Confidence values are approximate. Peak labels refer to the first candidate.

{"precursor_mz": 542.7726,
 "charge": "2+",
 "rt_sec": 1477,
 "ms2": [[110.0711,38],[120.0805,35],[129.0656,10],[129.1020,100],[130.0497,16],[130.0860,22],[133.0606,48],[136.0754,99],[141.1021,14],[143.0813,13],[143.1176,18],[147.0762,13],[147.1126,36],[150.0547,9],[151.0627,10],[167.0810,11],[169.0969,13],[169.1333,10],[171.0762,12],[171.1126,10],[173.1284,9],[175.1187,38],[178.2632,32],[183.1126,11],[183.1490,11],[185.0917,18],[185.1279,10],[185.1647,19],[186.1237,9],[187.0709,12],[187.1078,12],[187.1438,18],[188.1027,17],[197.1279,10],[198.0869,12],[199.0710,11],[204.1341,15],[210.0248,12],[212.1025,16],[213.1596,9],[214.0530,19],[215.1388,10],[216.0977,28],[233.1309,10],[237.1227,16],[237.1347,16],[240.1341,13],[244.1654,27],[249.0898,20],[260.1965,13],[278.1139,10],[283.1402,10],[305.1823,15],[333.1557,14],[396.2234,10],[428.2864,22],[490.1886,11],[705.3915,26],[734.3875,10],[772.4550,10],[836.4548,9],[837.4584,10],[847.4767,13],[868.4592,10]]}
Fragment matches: 129.10 (y(1)-H2O+) | 147.11 (y(1)+) | 130.09 (y(1)-NH3+) | 249.09 (b(2)+) | 185.09 (b(2)-CH4SO+) | 305.18 (y(3)+) | 204.13 (y(2)+) | 187.11 (y(2)-NH3+) | 772.46 (y(8)-CH4SO+) | 837.46 (y(8)+ M+1) | 836.45 (y(8)+) | 186.12 (y(2)-H2O+)
Leading candidate: TM[+15.9949]M[+15.9949]TLGLTGK
Match confidence: 90%
Modifications: oxidation on M2 and oxidation on M3; Theoretical neutral mass: 1083.5304 Da; Error: +0.2 ppm; Bond coverage: 4 of 9; Precursor neutral mass: 1083.531 Da; Order not fixed by the main ion series: T1-M2, M3-L7

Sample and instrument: Peptides were generated by digestion with trypsin. Acquired on Orbitrap Fusion Lumos with HCD.